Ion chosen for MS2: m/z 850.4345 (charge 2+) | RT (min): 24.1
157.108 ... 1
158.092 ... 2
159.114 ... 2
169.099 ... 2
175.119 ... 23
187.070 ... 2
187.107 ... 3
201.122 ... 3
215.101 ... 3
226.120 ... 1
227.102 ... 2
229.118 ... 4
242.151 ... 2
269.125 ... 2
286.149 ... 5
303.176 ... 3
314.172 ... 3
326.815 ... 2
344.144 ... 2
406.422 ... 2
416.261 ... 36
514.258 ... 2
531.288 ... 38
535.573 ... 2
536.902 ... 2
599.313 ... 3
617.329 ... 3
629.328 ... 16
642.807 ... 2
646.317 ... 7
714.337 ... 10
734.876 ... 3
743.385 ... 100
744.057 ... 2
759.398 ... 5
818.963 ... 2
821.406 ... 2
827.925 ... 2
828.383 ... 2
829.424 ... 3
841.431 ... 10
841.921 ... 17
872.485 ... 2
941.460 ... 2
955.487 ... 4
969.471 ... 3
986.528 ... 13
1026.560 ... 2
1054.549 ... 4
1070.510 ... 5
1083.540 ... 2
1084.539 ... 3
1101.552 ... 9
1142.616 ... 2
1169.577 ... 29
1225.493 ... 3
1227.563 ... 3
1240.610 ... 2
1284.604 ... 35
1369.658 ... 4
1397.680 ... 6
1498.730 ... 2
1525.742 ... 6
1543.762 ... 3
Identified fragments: 175.119 y1, 303.176 y2, 416.261 y3, 531.288 y4, 646.317 y5, 759.398 y6, 872.485 y7, 986.528 y8, 1101.552 y9, 629.328 y10^2+, 743.385 y12^2+, 215.101 b2, 314.172 b3, 599.313 b5, 714.337 b6, 828.383 b7, 941.460 b8, 1054.549 b9, 1169.577 b10, 1284.604 b11, 642.807 b11^2+, 1397.680 b12, 1525.742 b13, 157.108 y1-H2O, 158.092 y1-NH3, 286.149 y2-NH3, 514.258 y4-NH3, 1083.540 y9-H2O, 1369.658 y11-NH3, 734.876 y12-NH3^2+, 187.107 a2, 1026.560 a9, 841.431 p-H2O^2+, 841.921 p-NH3^2+, 201.122 internal VE-CO, 229.118 internal VE, 242.151 internal LQ, 344.144 internal DVE
Candidate peptides:
#1 VDVERDNLIDDLQR (confident)
Mods: none; Elemental formula: C70H118N22O27; Explained intensity: 87%; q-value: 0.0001; Protein: Desmin (Des, P31001); Measured neutral mass: 1698.854 Da; Stretches of unproven order: V1-D2

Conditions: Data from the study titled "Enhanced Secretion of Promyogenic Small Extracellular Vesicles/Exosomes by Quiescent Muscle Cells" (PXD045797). The material is from Mus musculus. Digest: trypsin. Fragmentation was carried out by HCD, with Orbitrap Exploris 240 as the instrument.